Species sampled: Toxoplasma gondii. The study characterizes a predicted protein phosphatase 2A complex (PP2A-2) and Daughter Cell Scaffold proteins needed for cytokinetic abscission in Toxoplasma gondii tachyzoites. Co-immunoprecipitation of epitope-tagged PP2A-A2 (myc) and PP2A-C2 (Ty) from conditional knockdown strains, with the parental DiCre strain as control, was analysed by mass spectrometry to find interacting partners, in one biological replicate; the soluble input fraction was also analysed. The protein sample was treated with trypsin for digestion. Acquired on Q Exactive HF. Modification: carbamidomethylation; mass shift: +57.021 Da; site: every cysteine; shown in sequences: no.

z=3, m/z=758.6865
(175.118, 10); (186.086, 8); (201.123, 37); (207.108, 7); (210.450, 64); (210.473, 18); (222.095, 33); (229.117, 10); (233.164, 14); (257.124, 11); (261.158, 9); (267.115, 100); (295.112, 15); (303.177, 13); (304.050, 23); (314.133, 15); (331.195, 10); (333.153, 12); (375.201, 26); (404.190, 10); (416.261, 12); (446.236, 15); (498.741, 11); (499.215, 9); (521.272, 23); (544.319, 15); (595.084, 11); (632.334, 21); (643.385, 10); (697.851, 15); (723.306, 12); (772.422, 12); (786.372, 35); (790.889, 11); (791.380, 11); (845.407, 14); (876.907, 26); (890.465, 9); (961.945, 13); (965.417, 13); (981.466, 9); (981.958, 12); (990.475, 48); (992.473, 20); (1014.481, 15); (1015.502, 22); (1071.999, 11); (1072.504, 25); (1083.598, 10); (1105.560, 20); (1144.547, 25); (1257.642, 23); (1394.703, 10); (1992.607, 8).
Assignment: MYGGLGDGEHLENEEVQIAGR [very high]
Modified residues: none
Molecular formula: C95H148N28O35S
Calculated mass: 2273.0383 Da
Precursor mass error: -0.3 ppm
Protein: Lysine--tRNA ligase (TGME49_205710, S8F2I2)
Position in protein: 170-190
Neutral mass: 2273.038 Da
Residues whose order the peaks leave open: G4-L5, G6-D7, G8-E9, N13-E14, A19-G20
Identified fragments: 175.12 = y1 | 201.12 = int. EV-CO | 229.12 = int. EV | 267.12 = a2 | 295.11 = b2 | 303.18 = y3 | 416.26 = y4 | 544.32 = y5 | 643.39 = y6 | 697.85 = y12^2+ | 772.42 = y7 | 790.89 = y14^2+ | 876.91 = y16^2+ | 961.95 = y18^2+ | 981.47 = y19-H2O^2+ | 981.96 = y19-NH3^2+ | 990.48 = y19^2+ | 1015.50 = y9 | 1072.00 = y20^2+ | 1072.50 = y20^2+ iso1 | 1144.55 = y10 | 1257.64 = y11 | 1394.70 = y12